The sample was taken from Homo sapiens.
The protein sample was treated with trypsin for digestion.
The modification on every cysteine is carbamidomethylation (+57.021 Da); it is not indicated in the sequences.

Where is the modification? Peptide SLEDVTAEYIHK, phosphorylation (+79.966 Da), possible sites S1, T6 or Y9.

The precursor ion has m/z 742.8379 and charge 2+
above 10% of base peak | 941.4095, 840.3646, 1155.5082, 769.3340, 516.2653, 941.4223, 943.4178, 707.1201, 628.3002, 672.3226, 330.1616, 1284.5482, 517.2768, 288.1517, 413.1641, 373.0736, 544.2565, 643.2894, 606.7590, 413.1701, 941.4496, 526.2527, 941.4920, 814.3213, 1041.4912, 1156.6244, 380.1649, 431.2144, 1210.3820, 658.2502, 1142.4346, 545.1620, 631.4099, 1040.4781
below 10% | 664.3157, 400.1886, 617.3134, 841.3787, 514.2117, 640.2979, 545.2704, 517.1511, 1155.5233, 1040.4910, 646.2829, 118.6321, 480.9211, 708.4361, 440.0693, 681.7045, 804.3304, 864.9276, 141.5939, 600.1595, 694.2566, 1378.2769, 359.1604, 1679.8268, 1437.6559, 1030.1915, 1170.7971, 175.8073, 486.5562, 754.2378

For y5 at 769.3340 and y6 at 840.3646, Y9 gives a match and placement on T6 gives none. The ions y6 at 840.3646, y7 at 941.4095 and y9 at 1155.5082 fit Y9 and not S1. It is on Y9, making the peptide SLEDVTAEY(ph)IHK.

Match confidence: 99%
Explained peaks:
* 330.16 = b3
* 516.27 = a5
* 526.25 = b5-H2O
* 544.26 = b5
* 545.16 = internal TAEY(ph)
* 769.33 = y5
* 840.36 = y6
* 941.41 = y7
* 1040.48 = y8
* 1155.51 = y9
* 1284.55 = y10